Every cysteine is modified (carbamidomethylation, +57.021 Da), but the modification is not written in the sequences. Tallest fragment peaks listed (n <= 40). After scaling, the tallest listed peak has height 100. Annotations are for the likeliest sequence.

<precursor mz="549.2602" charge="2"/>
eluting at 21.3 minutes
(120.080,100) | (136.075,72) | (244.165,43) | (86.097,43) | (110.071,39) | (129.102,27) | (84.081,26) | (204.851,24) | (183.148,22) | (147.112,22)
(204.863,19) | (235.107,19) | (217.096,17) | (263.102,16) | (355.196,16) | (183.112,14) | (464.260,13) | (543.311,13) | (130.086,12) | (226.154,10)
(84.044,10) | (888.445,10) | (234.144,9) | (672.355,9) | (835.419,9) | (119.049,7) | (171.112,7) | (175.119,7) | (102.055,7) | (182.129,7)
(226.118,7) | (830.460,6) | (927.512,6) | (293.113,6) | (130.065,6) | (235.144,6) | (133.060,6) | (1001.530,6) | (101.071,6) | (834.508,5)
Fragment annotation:
| m/z | ion |
|---|---|
| 84.044 | immonium E-18 |
| 84.081 | immonium K-17 |
| 86.097 | immonium L/I |
| 102.055 | immonium E |
| 120.080 | immonium F |
| 129.102 | y1-18 |
| 130.086 | y1-17 |
| 136.075 | immonium Y |
| 147.112 | y1 |
| 171.112 | GL internal |
| 226.154 | y2-18 |
| 235.107 | a2 |
| 244.165 | y2 |
| 263.102 | b2 |
| 293.113 | YE internal |
| 355.196 | y3-18 |
| 543.311 | y5 |
| 672.355 | y6 |
| 835.419 | y7 |
First choice: FDYEGLEPK
How sure: firm
Formula: C51H72N10O17
Monoisotopic mass: 1096.5077 Da
Precursor error: -1.7 ppm
Matched intensity: 66%
Bonds covered: 5 of 8
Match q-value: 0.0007
Protein: Phosphoglucomutase-like protein 5 (Pgm5, Q8BZF8)
Position in protein: 433-441
Precursor neutral mass: 1096.506 Da
Order not shown by the fragments: F1-D2, G5-E7

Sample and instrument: Sample from Mus musculus. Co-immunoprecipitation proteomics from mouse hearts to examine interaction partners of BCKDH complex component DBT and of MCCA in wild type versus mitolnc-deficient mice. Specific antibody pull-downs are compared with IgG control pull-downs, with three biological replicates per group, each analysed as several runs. The sample: genotype: wild type; treatment: anti-DBT antibody pull-down. The digesting enzyme was trypsin. These are HCD spectra acquired on Q Exactive.